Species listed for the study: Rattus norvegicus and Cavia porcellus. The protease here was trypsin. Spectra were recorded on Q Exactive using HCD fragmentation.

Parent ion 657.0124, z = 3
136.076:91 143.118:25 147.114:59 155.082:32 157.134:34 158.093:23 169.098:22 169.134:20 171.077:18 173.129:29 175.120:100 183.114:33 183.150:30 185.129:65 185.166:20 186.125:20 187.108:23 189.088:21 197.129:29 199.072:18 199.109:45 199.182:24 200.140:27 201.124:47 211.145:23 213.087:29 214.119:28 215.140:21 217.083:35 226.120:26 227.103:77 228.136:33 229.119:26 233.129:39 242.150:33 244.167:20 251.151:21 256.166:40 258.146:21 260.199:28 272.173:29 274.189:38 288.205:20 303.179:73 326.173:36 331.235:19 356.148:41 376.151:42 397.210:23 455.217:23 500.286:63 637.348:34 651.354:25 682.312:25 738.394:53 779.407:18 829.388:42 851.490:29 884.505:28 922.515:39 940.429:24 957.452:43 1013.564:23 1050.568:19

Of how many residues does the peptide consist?
A total of 17 residues.

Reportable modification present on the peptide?
Modifications to report: none.

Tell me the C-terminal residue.
R (arginine).

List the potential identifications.
* LPYDVTTEQALTHPEVR: confident

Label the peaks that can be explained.
136.076 immonium Y, 158.093 y1-NH3, 175.120 y1, 183.150 a2, 211.145 b2, 274.189 y2, 326.173 internal PEV, 376.151 internal PYD, 500.286 y4, 637.348 y5, 738.394 y6, 922.515 y8, 1050.568 y9

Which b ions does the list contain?
b2.